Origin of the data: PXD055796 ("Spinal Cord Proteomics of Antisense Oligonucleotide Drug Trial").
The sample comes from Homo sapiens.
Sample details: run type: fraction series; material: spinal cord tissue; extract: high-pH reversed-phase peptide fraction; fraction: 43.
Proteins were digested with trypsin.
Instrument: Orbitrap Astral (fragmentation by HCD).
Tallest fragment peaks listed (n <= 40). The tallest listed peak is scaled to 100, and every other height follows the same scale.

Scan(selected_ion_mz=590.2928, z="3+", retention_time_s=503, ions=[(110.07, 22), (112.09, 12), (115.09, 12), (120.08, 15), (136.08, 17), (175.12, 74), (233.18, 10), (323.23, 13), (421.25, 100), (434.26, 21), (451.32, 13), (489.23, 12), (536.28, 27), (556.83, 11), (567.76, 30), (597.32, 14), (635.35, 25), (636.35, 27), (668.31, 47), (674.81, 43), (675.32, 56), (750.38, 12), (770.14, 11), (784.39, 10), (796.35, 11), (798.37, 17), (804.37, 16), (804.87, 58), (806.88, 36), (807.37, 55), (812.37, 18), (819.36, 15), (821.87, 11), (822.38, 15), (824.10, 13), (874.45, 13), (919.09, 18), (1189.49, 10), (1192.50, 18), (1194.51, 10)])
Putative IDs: {"[TMTpro]-EYATEVDVDFVR and a sodium ion in place of a proton (+21.982 Da), position not fixed by the fragments": 0.90}
Observed mass: 1767.857 Da
Fragment assignments:
175.12 → y1 +R
421.25 → y3 +FV
536.28 → y4 +D
635.35 → y5 +V
668.31 → y11++
434.26 → b1 +[TMTpro]-E
597.32 → b2 +Y
112.09 → immonium R-NH3
120.08 → immonium F
136.08 → immonium Y